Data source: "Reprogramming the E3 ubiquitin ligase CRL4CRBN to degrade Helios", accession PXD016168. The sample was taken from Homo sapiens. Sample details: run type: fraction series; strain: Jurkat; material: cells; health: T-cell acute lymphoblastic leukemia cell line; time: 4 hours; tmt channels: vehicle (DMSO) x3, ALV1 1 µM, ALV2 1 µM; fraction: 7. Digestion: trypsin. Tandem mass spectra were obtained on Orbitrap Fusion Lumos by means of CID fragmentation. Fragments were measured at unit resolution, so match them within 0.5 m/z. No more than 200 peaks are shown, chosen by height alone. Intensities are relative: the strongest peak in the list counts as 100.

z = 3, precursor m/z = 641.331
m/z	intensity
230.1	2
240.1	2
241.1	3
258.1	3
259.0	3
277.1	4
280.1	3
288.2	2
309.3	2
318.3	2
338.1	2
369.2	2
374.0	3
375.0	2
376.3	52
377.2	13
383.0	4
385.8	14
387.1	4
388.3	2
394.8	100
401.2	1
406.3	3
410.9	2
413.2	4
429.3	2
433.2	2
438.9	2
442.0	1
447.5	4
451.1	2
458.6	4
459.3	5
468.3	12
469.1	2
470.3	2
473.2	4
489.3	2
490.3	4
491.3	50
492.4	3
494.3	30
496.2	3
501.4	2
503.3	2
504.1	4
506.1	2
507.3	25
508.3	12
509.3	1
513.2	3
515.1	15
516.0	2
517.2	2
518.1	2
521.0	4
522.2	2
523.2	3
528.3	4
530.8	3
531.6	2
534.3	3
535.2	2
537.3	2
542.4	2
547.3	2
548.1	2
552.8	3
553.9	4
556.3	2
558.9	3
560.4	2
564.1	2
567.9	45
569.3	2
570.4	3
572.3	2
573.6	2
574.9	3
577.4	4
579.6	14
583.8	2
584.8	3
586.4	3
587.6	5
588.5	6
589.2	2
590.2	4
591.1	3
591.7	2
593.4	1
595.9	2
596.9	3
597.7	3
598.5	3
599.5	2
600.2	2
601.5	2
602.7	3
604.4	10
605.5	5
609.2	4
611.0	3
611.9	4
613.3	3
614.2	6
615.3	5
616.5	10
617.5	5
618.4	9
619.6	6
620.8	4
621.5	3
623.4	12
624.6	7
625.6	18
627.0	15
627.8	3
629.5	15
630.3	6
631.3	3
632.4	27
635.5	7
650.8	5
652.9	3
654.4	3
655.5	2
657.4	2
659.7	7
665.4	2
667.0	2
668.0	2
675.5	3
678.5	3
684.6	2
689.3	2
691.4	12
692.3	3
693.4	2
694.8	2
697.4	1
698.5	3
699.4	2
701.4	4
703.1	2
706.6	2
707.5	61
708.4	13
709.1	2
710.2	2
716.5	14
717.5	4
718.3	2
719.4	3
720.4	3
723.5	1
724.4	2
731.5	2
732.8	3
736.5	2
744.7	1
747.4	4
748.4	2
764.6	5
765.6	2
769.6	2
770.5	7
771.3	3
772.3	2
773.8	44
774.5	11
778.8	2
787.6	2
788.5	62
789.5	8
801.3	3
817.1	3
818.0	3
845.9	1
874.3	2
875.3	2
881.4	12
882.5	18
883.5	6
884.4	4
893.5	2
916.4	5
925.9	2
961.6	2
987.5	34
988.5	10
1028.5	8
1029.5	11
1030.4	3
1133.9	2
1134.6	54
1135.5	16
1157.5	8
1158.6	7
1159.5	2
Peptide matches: {"[TMT6plex]-TYC[Carbamidomethyl]FDAFPSIDK[TMT6plex]": "confident"}
Formula: C83[13C]8H134N16[15N]2O25S | Calculated mass: 1920.9697 Da | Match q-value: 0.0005 | Neutral mass: 1920.971 Da
What each peak is:
* 376.3 = y1
* 377.2 = y1 isotope
* 394.8 = y5(2+)
* 468.3 = y6(2+)
* 491.3 = y2
* 492.4 = y2 isotope
* 494.3 = b2
* 567.9 = b7(2+)
* 604.4 = y3
* 605.5 = y3 isotope
* 616.5 = b8(2+)
* 654.4 = b3
* 691.4 = y4
* 692.3 = y4 isotope
* 707.5 = b10-H2O(2+)
* 716.5 = b10(2+)
* 773.8 = b11(2+)
* 788.5 = y5
* 789.5 = y5 isotope
* 801.3 = b4
* 916.4 = b5
* 987.5 = b6
* 988.5 = b6 isotope
* 1134.6 = b7
* 1135.5 = b7 isotope